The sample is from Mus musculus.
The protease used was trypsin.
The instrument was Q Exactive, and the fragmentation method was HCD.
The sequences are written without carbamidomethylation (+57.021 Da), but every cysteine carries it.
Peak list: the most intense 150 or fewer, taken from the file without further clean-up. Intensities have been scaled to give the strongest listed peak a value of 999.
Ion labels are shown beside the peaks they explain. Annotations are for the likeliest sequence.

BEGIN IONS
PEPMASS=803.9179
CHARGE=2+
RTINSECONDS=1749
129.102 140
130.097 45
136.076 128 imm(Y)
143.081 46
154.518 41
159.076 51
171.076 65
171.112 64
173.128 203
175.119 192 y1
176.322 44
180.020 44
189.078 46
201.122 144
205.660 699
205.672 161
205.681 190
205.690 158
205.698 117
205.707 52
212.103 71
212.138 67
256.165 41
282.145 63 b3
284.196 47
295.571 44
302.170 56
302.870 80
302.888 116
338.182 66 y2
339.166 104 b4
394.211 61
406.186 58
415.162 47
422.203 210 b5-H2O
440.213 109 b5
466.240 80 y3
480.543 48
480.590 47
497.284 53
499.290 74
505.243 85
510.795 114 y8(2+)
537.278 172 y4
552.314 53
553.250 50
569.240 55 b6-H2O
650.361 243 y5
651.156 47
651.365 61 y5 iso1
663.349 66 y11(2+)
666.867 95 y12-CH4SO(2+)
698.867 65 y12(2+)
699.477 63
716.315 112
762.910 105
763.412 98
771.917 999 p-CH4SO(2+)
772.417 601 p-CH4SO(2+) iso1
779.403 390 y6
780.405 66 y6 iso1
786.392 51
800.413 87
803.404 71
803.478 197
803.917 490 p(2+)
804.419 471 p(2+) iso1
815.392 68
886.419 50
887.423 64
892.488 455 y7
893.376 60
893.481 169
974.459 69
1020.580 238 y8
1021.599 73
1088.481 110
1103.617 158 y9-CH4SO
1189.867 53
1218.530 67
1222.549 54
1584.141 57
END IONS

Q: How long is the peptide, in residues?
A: Number of residues: 14.

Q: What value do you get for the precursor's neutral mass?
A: That works out to 1605.821 Da: (m/z − 1.00728) × 2.

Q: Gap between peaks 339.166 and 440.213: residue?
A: The two peaks differ by 101.047; this matches threonine (T), residue mass 101.048.

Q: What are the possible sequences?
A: [Gln->pyro-Glu]-QVAGTM[Oxidation]KLELAQYR - high, 99%
Probable second peptide in the scan: SLTSEDSAVYFCAR [z=2] - 201.122 -> b2; 302.170 -> b3; 406.186 -> y3; 716.315 -> y5; 815.392 -> y6; 886.419 -> y7; 1088.481 -> y9